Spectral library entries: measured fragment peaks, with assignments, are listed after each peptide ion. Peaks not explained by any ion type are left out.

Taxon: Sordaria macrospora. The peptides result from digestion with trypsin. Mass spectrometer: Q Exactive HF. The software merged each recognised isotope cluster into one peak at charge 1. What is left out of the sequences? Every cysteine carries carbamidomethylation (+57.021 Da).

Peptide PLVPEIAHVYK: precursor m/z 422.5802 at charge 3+
	110.072  16 <immonium H>
	129.102  20 <y1-H2O>
	130.086  12 <y1-NH3>
	136.076  14 <immonium Y>
	147.113  19 <y1>
	183.149  56 <a2>
	185.165  32 <LV-CO internal>
	199.108  13 <PE-CO internal>
	209.104  7 <AH internal>
	211.144  57 <b2>
	213.160  10 <LV internal>
	227.103  22 <PE internal>
	237.135  9 <HV internal>
	308.171  11 <AHV internal>
	310.176  17 <y2>
	310.213  18 <b3>
	322.187  7 <IAH internal>
	340.187  8 <PEI internal>
	409.245  10 <y3>
	536.309  8 <b5>
	546.304  16 <y4>
	548.285  15 <PEIAH internal>
	647.352  16 <PEIAHV internal>
	730.428  22 <y6>
	859.469  16 <y7>
	956.521  100 <y8>
Est. probability: 99%

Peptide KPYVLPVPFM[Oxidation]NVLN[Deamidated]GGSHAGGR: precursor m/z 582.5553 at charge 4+
	175.119  11 <y1>
	217.133  11 <PF-CO internal>
	245.129  8 <PF internal>
	262.086  9 <M[Oxidation]N internal>
	289.160  8 <y3>
	360.197  26 <y4>
	361.151  11 <M[Oxidation]NV internal>
	392.162  10 <PFM[Oxidation] internal>
	454.719  6 <y10-H2O 2+>
	488.285  11 <b4>
	506.206  7 <PFM[Oxidation]N internal>
	601.373  59 <b5>
	605.271  7 <PFM[Oxidation]NV internal>
	641.305  7 <y7>
	698.329  19 <y8>
	698.422  7 <b6>
	797.492  69 <b7>
	813.360  100 <y9>
	926.444  76 <y10>
	1433.664  7 <y14>
	1530.713  32 <y15>
Est. probability: 99%